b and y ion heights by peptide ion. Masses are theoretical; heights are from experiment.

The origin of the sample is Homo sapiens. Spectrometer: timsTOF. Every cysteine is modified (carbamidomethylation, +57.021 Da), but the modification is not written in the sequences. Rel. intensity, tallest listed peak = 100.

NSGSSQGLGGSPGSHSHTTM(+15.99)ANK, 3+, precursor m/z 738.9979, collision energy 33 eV
<pre>
(202.08, 40) b_2
(259.10, 24) b_3
(346.14, 52) b_4
(433.17, 40) b_5
(561.23, 54) b_6
(618.25, 100) b_7
(642.29, 73) y_12++
(685.81, 27) y_13++
(699.31, 32) b_16++
(714.32, 43) y_14++
(731.33, 73) b_8
(742.83, 77) y_15++
(788.35, 38) b_9
(799.37, 37) y_16++
(818.38, 31) y_7
(827.88, 16) y_17++
(891.91, 46) y_18++
(932.41, 41) b_11
(935.43, 28) y_19++
(978.95, 39) y_20++
(1007.46, 69) y_21++
(1034.94, 32) b_22++
(1050.97, 49) y_22++
</pre>

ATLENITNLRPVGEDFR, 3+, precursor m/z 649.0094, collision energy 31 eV
<pre>
(322.19, 59) y_2
(410.20, 49) y_7++
(415.22, 20) b_4
(437.21, 33) y_3
(529.26, 45) b_5
(544.80, 41) y_9++
(601.82, 41) y_10++
(652.34, 27) y_11++
(708.88, 60) y_12++
(743.39, 32) b_7
(765.90, 100) y_13++
(819.40, 16) y_7
(830.43, 89) y_14++
(886.97, 50) y_15++
(937.49, 64) y_16++
(970.52, 63) b_9
(1126.62, 17) b_10
</pre>

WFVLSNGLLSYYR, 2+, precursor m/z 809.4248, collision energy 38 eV
<pre>
(334.15, 36) b_2
(338.18, 62) y_2
(433.22, 33) b_3
(501.25, 100) y_3
(546.31, 75) b_4
(588.28, 41) y_4
(633.34, 74) b_5
(701.36, 30) y_5
(804.40, 27) b_7
(814.45, 48) y_6
(871.47, 35) y_7
(917.49, 68) b_8
(985.51, 32) y_8
(1030.57, 55) b_9
(1072.54, 59) y_9
(1185.63, 33) y_10
(1284.69, 58) y_11
</pre>

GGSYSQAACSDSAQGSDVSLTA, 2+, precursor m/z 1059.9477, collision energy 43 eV
<pre>
(391.22, 67) y_4
(452.18, 87) b_5
(490.29, 63) y_5
(580.24, 97) b_6
(605.31, 47) y_6
(651.27, 82) b_7
(692.35, 32) y_7
(722.31, 56) b_8
(749.37, 43) y_8
(877.43, 100) y_9
(882.34, 58) b_9
(948.46, 36) y_10
(1035.50, 20) y_11
(1084.40, 24) b_11
(1171.43, 36) b_12
(1237.55, 35) y_13
(1242.47, 38) b_13
(1370.53, 60) b_14
(1468.62, 42) y_15
(1629.61, 33) b_17
</pre>

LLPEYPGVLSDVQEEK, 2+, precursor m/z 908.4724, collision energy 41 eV
<pre>
(276.16, 78) y_2
(405.20, 58) y_3
(453.27, 48) b_4
(533.26, 57) y_4
(616.33, 53) b_5
(632.33, 32) y_5
(713.39, 53) b_6
(747.35, 38) y_6
(834.38, 41) y_7
(947.47, 65) y_8
(982.56, 30) b_9
(1069.59, 39) b_10
(1103.56, 48) y_10
(1200.61, 100) y_11
(1363.67, 31) y_12
(1589.77, 30) y_14
</pre>

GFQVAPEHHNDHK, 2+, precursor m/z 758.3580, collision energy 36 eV
<pre>
(284.17, 69) y_2
(333.16, 100) b_3
(432.22, 22) b_4
(503.26, 47) b_5
(513.24, 70) y_4
(650.30, 66) y_5
(787.36, 29) y_6
(866.42, 29) b_8
(916.40, 49) y_7
(1013.45, 31) y_8
(1084.49, 58) y_9
(1232.54, 63) b_11
</pre>

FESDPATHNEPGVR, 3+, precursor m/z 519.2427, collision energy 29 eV
<pre>
(277.12, 10) b_2
(331.21, 14) y_3
(364.15, 8) b_3
(404.71, 14) y_7++
(428.26, 18) y_4
(455.23, 27) y_8++
(479.18, 17) b_4
(490.75, 14) y_9++
(539.28, 100) y_10++
(557.30, 15) y_5
(596.79, 22) y_11++
(640.30, 23) y_12++
(647.27, 3) b_6
(671.35, 47) y_6
(704.83, 25) y_13++
(808.41, 19) y_7
(909.45, 5) y_8
(980.49, 7) y_9
(1077.54, 16) y_10
</pre>

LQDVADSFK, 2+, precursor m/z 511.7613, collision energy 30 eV
<pre>
(242.15, 20) b_2
(357.18, 32) b_3
(381.21, 26) y_3
(496.24, 36) y_4
(567.28, 50) y_5
(666.35, 9) y_6
(781.37, 100) y_7
(909.43, 8) y_8
</pre>

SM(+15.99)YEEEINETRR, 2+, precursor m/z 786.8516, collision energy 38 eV
<pre>
(235.07, 61) b_2
(432.27, 73) y_3
(527.18, 100) b_4
(675.35, 90) y_5
(788.44, 81) y_6
</pre>

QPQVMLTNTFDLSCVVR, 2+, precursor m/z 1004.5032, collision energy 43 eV
<pre>
(226.12, 100) b_2
(354.18, 65) b_3
(453.25, 59) b_4
(533.29, 20) y_4
(584.29, 52) b_5
(620.32, 78) y_5
(697.37, 52) b_6
(733.40, 61) y_6
(798.42, 55) b_7
(848.43, 20) y_7
(995.50, 72) y_8
(1096.55, 32) y_9
(1210.59, 30) y_10
(1311.64, 46) y_11
(1424.72, 68) y_12
(1555.76, 28) y_13
(1654.83, 34) y_14
</pre>

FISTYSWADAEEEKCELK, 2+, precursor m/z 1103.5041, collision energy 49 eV
<pre>
(260.20, 68) y_2
(348.19, 70) b_3
(389.24, 80) y_3
(612.30, 40) b_5
(699.33, 26) b_6
(885.41, 68) b_7
(956.45, 38) b_8
(1064.49, 36) y_8
(1071.48, 55) b_9
(1135.53, 58) y_9
(1250.56, 40) y_10
(1321.59, 100) y_11
(1594.71, 38) y_13
</pre>

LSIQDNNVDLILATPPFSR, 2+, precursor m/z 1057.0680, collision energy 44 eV
<pre>
(314.21, 37) b_3
(506.27, 43) y_4
(557.29, 31) b_5
(603.32, 100) y_5
(671.34, 24) b_6
(704.37, 45) y_6
(775.41, 33) y_7
(884.45, 29) b_8
(888.49, 78) y_8
(999.47, 21) b_9
(1001.58, 15) y_9
(1112.56, 40) b_10
(1225.64, 21) b_11
(1229.69, 38) y_11
(1328.76, 45) y_12
(1338.73, 13) b_12
(1409.76, 17) b_13
(1442.80, 13) y_13
(1510.81, 20) b_14
(1556.84, 22) y_14
(1671.87, 42) y_15
</pre>

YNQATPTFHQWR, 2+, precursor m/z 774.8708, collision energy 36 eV
<pre>
(278.11, 56) b_2
(361.20, 100) y_2
(406.17, 99) b_3
(477.21, 62) b_4
(489.26, 63) y_3
(578.26, 85) b_5
(626.32, 69) y_4
(773.38, 51) y_5
(776.36, 82) b_7
(874.43, 42) y_6
(923.43, 37) b_8
(971.48, 40) y_7
(1072.53, 44) y_8
(1143.57, 43) y_9
(1188.54, 60) b_10
(1271.63, 41) y_10
</pre>

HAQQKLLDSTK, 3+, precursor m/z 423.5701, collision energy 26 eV
<pre>
(209.10, 35) b_2
(248.16, 39) y_2
(465.22, 32) b_4
(511.27, 100) b_9++
(530.80, 59) y_9++
(561.80, 24) b_10++
(563.30, 22) y_5
(566.32, 34) y_10++
(934.51, 66) b_8
(1021.54, 14) b_9
</pre>